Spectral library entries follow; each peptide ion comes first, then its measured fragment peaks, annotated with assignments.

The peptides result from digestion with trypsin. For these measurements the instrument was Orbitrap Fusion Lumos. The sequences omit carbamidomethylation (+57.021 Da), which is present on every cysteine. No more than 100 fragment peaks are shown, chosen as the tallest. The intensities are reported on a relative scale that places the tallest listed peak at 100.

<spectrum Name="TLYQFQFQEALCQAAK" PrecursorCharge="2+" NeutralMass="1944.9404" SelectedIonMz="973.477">
<productMz>101.070 115.087 120.080 129.102 136.076 147.112 169.118 169.133 175.118 181.097 183.149 187.144 197.108 197.128 215.139 218.149 228.134 241.115 251.102 259.107 276.133 282.146 284.124 289.094 289.187 292.128 304.131 337.186 339.202 348.359 355.198 360.193 383.190 387.166 395.233 404.192 417.248 429.215 436.254 437.165 447.224 489.211 506.259 507.331 515.242 521.229 546.256 577.274 587.238 608.318 622.356 633.284 635.324 657.839 690.361 691.340 761.397 763.360 766.428 778.368 877.438 890.427 1001.465 1005.498 1006.484 1018.493 1118.562 1165.567 1215.630 1276.609 1293.622 1294.649 1296.667 1312.679 1399.713 1440.684 1441.706 1562.763 1563.786</productMz>
<rel_int>2 1 2 1 12 1 2 20 3 3 1 11 1 13 8 2 1 1 2 2 3 1 11 2 2 9 1 1 2 1 4 7 4 3 2 1 1 2 3 2 3 1 1 2 1 3 3 7 1 2 2 2 1 5 3 5 4 1 1 8 10 5 2 6 2 2 2 5 17 2 2 5 1 100 29 3 2 6 7</rel_int>
<assignment>"Imm-Q" "" "Imm-F" "y1-H2O" "Imm-Y" "y1" "" "" "" "" "" "a2" "" "b2-H2O" "b2" "y2" "" "" "" "" "" "" "" "" "y3" "" "" "" "" "" "" "b3-H2O" "" "" "" "int QFQ" "y4" "" "" "" "" "" "b4" "" "" "" "" "y5" "" "" "" "" "b5-H2O" "" "y6" "" "y7" "" "" "" "" "y8" "y9-NH3" "" "" "y9" "" "y10" "" "y11-NH3" "y11" "" "" "" "" "y12" "" "" ""</assignment>
</spectrum>
Probability correct: 99%

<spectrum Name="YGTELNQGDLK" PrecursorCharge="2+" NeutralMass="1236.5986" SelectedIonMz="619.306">
<productMz>102.055 110.071 119.049 124.039 129.102 130.086 136.076 141.066 147.113 148.075 159.076 185.092 187.071 193.097 203.102 213.087 216.098 221.092 226.155 231.097 235.118 243.108 244.092 244.165 260.197 270.108 276.134 277.114 288.118 299.133 301.115 304.129 322.139 326.171 348.203 355.196 375.222 383.193 388.147 398.130 405.176 415.158 423.186 432.245 433.171 451.180 500.264 509.263 511.210 517.261 519.764 520.258 528.242 528.769 536.272 543.276 546.256 560.304 601.295 601.788 610.301 629.264 637.311 646.306 647.274 657.318 665.300 674.346 743.356 750.382 760.367 770.402 779.389 787.430 797.358 805.360 815.351 833.346 872.411 890.424 898.463 916.473 925.456 960.410 994.461 1003.508 1017.520 1056.533 1057.517 1074.541 1140.565 1237.619 1351.668 1406.626 1424.636 1452.709 1554.756 1610.778 1649.786 1667.801</productMz>
<rel_int>12 4 3 9 15 9 100 47 23 4 62 5 36 12 11 10 5 39 8 15 16 3 5 47 39 9 9 6 4 7 4 13 17 4 5 8 6 4 5 4 7 15 4 25 15 6 14 4 4 13 5 4 10 28 5 10 8 19 8 8 23 4 4 4 10 12 6 75 53 7 7 6 5 88 4 5 4 5 4 49 10 51 11 6 9 24 31 12 4 68 28 82 4 5 11 11 15 9 22 59</rel_int>
<assignment>"Imm-E" "" "" "" "y1-H2O" "y1-NH3" "Imm-Y" "int GT-H2O" "y1" "" "int GT" "" "" "a2" "int TE-CO" "int TE-H2O" "" "b2" "" "int TE" "" "int NQ" "" "" "y2" "int GTE-H2O" "" "" "int GTE" "" "int QGD" "b3-H2O" "b3" "" "" "" "y3" "" "" "" "" "int NQGD" "a4" "y4" "b4-H2O" "b4" "" "y9²⁺" "" "" "" "" "" "y10-H2O²⁺" "" "y5-NH3" "b5-H2O" "y5" "" "" "prec-H2O²⁺" "" "" "" "" "y6-NH3" "" "y6" "" "" "" "y7-NH3" "" "y7" "" "" "" "" "" "" "y8-H2O" "y8" "" "b9-H2O" "" "" "y9" "y10-H2O" "y10-NH3" "y10" "" "" "" "" "" "" "" "" "" ""</assignment>
</spectrum>
Probability correct: 99%

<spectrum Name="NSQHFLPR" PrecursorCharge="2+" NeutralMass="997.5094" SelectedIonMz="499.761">
<productMz>101.071 104.052 105.065 110.063 110.071 112.087 120.081 125.326 129.066 129.102 130.086 130.097 136.075 146.061 147.113 149.421 156.076 157.060 158.092 167.118 168.076 174.086 175.119 178.211 184.072 185.055 185.165 195.113 201.097 202.081 203.120 216.098 219.109 221.103 240.135 248.111 249.098 255.145 257.138 267.144 272.171 285.134 295.104 312.129 313.112 317.135 324.174 326.153 330.141 335.149 380.208 381.708 385.255 390.219 396.164 398.224 424.216 424.725 430.218 433.734 434.229 438.727 450.173 467.193 481.257 482.245 490.757 497.255 532.324 542.309 554.273 569.254 586.275 597.243 614.263 631.900 652.357 669.382 682.840 709.351 710.330 727.354 780.415 797.437 831.424 877.435 884.472 894.455 928.435 946.450 964.463 981.490 998.516 1217.604</productMz>
<rel_int>11 5 1 1 18 2 2 1 2 5 2 1 2 1 3 1 2 5 2 3 4 7 12 2 2 2 2 6 2 8 1 2 3 4 2 1 4 11 3 2 37 4 2 5 2 3 3 3 7 2 2 2 28 12 3 4 7 3 3 4 3 15 4 6 2 5 4 1 72 2 2 2 4 2 10 1 2 100 2 2 3 4 21 21 7 10 19 6 3 7 14 26 42 7</rel_int>
<assignment>"Imm-Q" "" "" "" "Imm-H" "Imm-R-NH3" "Imm-F" "" "" "" "" "" "" "" "" "" "" "" "y1-NH3" "" "" "a2" "y1" "" "b2-H2O" "b2-NH3" "" "" "" "b2" "" "int SQ" "" "" "" "" "" "y2-NH3" "int HF-CO" "" "y2" "int HF" "" "b3-H2O" "b3-NH3" "" "" "" "b3" "" "" "" "y3" "" "" "" "" "" "" "y7-H2O²⁺" "y7-NH3²⁺" "" "b4-NH3" "b4" "" "" "prec-H2O²⁺" "" "y4" "" "" "" "a5" "b5-NH3" "b5" "" "y5-NH3" "y5" "" "" "b6-NH3" "b6" "y6-NH3" "y6" "" "" "y7" "" "" "" "" "" "prec" ""</assignment>
</spectrum>
Probability correct: 99%

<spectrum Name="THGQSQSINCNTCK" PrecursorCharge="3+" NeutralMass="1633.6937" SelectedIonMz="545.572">
<productMz>110.071 129.102 130.086 138.066 147.113 167.093 173.128 195.087 198.123 199.107 216.134 226.154 234.098 234.144 239.114 242.114 249.098 272.171 282.118 296.135 298.139 307.142 317.181 319.649 323.207 344.190 354.655 363.169 368.164 372.189 381.179 388.219 396.159 408.189 424.192 444.208 447.208 452.217 463.236 481.251 491.237 493.216 509.245 511.228 517.260 522.232 536.245 563.247 572.266 581.260 586.289 590.290 610.293 620.278 621.260 621.268 630.349 638.288 655.305 681.330 682.252 687.342 691.311 694.343 708.304 709.325 726.316 744.389 752.314 762.337 764.364 774.353 779.278 792.361 796.304 808.383 810.376 813.404 831.421 849.369 856.360 861.394 870.431 877.398 879.390 888.440 895.418 897.397 934.430 935.421 943.392 952.438 954.463 961.403 989.477 998.477 1007.487 1025.499 1054.479 1087.549</productMz>
<rel_int>80 16 6 3 11 7 2 41 2 2 8 2 2 22 6 2 2 5 5 2 2 4 9 4 2 2 2 2 2 2 10 11 8 3 7 2 2 13 2 8 2 3 17 4 6 3 16 2 2 8 6 3 4 2 2 4 2 22 2 4 4 12 6 4 7 31 4 4 2 2 3 4 4 10 14 4 2 3 14 6 6 4 4 3 4 38 11 2 3 1 3 27 3 2 4 6 26 100 3 5</rel_int>
<assignment>"Imm-H" "y1-H2O" "y1-NH3" "" "y1" "" "" "" "" "" "" "" "" "" "b2" "" "" "" "" "b3" "" "y2" "" "" "" "" "b7-H2O²⁺" "" "" "" "" "" "" "y3" "b4" "" "" "" "" "" "" "b5-H2O" "" "b5" "" "y4" "" "" "" "" "" "" "" "" "" "b6-H2O" "" "" "" "" "" "" "" "" "b7-H2O" "" "b7" "" "" "" "" "" "y6-NH3" "" "y6" "" "" "" "" "" "" "" "" "" "" "" "" "" "" "b9-H2O" "" "" "" "" "" "" "" "" "" ""</assignment>
</spectrum>
Probability correct: 99%